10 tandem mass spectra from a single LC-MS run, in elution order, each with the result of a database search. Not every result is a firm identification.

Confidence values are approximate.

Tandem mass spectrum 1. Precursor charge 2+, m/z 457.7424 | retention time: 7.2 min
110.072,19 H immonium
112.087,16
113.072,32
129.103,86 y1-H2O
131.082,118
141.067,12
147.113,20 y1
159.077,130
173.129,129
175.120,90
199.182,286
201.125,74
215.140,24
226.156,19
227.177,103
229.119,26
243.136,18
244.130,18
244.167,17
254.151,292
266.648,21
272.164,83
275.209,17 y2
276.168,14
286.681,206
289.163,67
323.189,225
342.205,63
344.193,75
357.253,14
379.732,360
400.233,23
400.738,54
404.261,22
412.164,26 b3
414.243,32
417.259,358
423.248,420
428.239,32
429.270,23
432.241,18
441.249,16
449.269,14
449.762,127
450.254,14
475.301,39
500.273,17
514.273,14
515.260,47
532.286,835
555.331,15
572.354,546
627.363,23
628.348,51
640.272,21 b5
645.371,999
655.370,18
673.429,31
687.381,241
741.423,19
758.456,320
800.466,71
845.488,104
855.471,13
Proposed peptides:
* [Gln->pyro-Glu]-QYHLDKK (prob. 85%)
Modified residues: cyclisation to pyroglutamate on the N-terminus; Mass error: +4.9 ppm; Precursor neutral mass: 913.470 Da

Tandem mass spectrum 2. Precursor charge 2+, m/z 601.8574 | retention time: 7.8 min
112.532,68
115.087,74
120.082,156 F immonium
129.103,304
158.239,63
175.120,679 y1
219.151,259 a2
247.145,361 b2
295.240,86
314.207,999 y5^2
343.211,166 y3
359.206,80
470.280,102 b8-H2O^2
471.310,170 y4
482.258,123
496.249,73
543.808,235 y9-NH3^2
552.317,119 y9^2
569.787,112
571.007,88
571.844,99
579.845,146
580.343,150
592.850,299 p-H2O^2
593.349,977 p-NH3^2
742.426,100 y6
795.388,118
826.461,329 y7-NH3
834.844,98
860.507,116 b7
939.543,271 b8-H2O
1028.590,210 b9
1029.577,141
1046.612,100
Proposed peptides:
* VFITDRKPAR (prob. 99%)
Modified residues: none; Mass error: +5.9 ppm; Precursor neutral mass: 1201.700 Da

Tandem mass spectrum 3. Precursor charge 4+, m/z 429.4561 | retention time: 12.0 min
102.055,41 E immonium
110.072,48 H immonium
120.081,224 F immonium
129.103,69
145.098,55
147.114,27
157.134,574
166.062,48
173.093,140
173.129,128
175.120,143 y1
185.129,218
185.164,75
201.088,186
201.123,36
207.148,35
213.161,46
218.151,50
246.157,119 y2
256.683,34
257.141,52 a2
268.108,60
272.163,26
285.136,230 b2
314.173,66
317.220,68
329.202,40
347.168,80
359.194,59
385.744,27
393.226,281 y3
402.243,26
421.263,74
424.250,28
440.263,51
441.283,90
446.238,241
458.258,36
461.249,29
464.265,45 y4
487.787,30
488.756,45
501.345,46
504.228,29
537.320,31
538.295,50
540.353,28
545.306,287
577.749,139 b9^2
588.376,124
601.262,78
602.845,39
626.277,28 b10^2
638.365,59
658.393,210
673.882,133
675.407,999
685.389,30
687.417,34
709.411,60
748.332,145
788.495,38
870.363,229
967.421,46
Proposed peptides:
* FHPEEERNDPAFAR (prob. 90%)
Modified residues: none; Mass error: +5.5 ppm; Precursor neutral mass: 1713.795 Da
Apparently also in the isolation window: ALSSAIVAK (2+, m/z 430.27): y1 147.114; b2 185.129; y2 218.151; b3 272.163; y3 317.220; b4 359.194; y5 501.345; y6 588.376; y7 675.407; y8 788.495

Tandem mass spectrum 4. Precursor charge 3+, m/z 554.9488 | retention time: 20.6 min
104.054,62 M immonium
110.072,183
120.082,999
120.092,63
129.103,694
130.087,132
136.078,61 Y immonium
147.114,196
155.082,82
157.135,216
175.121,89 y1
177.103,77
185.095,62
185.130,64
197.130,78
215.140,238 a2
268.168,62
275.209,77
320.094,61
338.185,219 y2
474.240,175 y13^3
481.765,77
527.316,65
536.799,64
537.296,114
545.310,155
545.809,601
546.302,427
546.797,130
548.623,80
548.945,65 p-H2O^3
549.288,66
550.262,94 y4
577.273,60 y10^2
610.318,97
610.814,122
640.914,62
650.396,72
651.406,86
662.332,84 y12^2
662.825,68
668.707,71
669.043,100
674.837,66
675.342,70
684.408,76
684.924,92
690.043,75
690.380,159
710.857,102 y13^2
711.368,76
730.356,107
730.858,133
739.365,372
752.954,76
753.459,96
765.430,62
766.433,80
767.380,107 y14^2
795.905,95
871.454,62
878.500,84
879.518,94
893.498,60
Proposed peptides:
* EIPGIMEGTGKPDYR (prob. 90%)
Modified residues: none; Mass error: +9.8 ppm; Precursor neutral mass: 1661.825 Da

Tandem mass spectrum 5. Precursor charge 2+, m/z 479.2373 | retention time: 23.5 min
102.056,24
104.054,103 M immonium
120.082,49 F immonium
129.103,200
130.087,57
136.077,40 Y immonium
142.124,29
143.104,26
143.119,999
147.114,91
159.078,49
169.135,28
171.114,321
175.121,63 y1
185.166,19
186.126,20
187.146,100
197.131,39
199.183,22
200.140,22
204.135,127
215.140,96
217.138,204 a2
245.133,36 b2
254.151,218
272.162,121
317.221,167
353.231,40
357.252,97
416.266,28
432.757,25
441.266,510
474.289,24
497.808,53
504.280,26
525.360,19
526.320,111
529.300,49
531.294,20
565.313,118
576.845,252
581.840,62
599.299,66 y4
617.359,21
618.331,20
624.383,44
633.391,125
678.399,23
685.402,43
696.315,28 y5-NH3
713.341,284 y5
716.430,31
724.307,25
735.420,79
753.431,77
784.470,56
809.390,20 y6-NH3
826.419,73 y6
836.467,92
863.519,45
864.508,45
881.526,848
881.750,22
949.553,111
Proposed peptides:
* MLNFNYR (prob. 90%)
Modified residues: none; Mass error: +6.5 ppm; Precursor neutral mass: 956.460 Da
Apparently also in the isolation window: AVLTGLPVRPDIGK (3+, m/z 479.30): y1 147.114; b2 171.114; y2 204.135; y3 317.221; y5 529.300; y6 685.402; y7 784.470; y8 881.526

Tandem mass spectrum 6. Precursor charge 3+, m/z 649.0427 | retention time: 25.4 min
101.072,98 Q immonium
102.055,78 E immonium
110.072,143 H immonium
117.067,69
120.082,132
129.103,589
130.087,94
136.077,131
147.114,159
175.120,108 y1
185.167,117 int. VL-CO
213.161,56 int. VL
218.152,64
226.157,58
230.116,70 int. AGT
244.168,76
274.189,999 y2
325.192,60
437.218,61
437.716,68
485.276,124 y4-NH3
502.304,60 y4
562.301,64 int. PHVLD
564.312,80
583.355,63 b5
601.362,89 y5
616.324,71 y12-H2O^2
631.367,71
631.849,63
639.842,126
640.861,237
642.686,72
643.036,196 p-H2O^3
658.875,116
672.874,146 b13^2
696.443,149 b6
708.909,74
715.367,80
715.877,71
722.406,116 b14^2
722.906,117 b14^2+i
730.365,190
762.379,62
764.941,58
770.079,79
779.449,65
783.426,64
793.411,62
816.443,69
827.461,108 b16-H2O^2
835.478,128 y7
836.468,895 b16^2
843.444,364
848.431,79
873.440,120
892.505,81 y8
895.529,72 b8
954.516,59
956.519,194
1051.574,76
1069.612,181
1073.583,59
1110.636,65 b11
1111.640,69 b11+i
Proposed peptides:
* ALRELIQAGTGPHVLDVR (prob. 99%)
Modified residues: none; Mass error: +8.1 ppm; Precursor neutral mass: 1944.106 Da

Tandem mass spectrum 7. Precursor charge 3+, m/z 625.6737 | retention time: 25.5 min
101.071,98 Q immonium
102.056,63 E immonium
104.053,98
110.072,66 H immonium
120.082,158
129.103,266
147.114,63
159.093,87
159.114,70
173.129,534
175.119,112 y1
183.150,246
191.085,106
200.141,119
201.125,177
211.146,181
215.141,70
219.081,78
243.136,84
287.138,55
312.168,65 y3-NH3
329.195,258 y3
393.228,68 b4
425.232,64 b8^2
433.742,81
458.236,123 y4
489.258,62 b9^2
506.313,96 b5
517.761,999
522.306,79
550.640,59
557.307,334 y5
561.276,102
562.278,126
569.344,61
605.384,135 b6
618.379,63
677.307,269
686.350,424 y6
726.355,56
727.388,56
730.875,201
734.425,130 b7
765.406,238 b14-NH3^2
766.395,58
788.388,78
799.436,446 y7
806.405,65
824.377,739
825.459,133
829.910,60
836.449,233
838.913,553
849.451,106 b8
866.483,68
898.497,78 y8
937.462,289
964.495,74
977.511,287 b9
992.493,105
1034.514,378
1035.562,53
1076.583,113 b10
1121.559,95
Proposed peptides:
* AIHALVEDQVLEVEPGR (prob. 99%)
Modified residues: none; Mass error: +5.1 ppm; Precursor neutral mass: 1873.999 Da

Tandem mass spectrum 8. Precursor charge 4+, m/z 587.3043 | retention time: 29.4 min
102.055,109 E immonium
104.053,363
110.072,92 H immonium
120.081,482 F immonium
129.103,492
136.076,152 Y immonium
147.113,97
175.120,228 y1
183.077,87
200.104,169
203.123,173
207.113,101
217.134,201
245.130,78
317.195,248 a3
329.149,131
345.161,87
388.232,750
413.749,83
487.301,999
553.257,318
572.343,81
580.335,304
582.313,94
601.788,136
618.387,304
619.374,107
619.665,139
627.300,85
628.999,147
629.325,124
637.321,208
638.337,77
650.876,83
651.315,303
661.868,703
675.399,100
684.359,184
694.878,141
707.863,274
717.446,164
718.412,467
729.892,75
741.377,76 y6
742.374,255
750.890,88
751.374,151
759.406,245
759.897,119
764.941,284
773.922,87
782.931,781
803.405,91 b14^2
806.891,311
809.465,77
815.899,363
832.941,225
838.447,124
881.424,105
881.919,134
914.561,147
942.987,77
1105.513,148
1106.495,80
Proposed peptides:
* TSRPHEEALRELGEYFQGAR (prob. 50%)
Precursor neutral mass: 2345.188 Da

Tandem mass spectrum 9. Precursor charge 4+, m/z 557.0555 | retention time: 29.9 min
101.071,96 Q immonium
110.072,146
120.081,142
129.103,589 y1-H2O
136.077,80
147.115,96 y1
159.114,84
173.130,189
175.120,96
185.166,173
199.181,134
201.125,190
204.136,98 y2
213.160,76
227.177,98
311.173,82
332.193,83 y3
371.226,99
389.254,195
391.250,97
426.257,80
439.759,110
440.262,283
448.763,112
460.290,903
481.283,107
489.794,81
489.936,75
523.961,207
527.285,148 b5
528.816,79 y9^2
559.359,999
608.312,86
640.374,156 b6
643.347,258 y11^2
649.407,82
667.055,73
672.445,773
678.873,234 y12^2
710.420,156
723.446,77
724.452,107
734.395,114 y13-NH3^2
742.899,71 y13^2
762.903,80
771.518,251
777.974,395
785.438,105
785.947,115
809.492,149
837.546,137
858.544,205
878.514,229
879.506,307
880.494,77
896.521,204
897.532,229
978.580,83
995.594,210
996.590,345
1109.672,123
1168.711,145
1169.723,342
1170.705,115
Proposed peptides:
* TPKEALTQANDEVNRILQGK (prob. 90%)
Modified residues: none; Mass error: +5.3 ppm; Precursor neutral mass: 2224.193 Da
Apparently also in the isolation window: LSGLKPNVSVLVATIR (3+, m/z 556.35): y1 175.120; b2 201.125; y3 389.254; y4 460.290; y5 559.359; y6 672.445; y7 771.518; b8 809.492; y8 858.544; b10 995.594; y11 1168.711

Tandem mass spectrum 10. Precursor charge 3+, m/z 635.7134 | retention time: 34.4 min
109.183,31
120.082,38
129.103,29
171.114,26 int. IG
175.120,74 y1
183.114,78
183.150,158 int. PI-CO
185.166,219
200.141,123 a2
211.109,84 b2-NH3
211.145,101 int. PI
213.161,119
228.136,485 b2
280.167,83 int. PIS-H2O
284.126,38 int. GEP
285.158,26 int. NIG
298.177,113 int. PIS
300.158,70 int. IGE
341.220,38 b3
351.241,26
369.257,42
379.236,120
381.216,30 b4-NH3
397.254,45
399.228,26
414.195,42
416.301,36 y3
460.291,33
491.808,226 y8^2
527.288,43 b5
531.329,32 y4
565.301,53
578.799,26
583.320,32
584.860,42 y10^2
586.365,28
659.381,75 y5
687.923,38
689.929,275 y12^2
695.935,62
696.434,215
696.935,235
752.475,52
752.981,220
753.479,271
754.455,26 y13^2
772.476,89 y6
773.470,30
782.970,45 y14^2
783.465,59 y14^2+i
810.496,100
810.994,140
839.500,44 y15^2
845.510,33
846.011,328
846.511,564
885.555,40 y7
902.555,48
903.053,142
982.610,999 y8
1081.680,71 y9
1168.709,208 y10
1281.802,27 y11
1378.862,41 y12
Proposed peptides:
* LNIGEPISVPIIQDLKR (prob. 99%)
Modified residues: none; Mass error: +4.7 ppm; Precursor neutral mass: 1904.118 Da

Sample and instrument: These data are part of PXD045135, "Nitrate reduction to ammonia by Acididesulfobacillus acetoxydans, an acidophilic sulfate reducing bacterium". Species of origin: Acididesulfobacillus acetoxydans. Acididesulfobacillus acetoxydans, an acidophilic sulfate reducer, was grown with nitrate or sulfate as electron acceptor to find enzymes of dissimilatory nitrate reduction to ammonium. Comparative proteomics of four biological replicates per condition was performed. Experimental condition: strain: DSM 29876; material: cells; medium: anoxic basal medium with glycerol and yeast extract; time: mid-exponential phase; treatment: sulfate as electron acceptor (20 mM sulfate). Digestion enzyme: trypsin. Acquisition details: instrument Orbitrap Exploris 480, fragmentation HCD.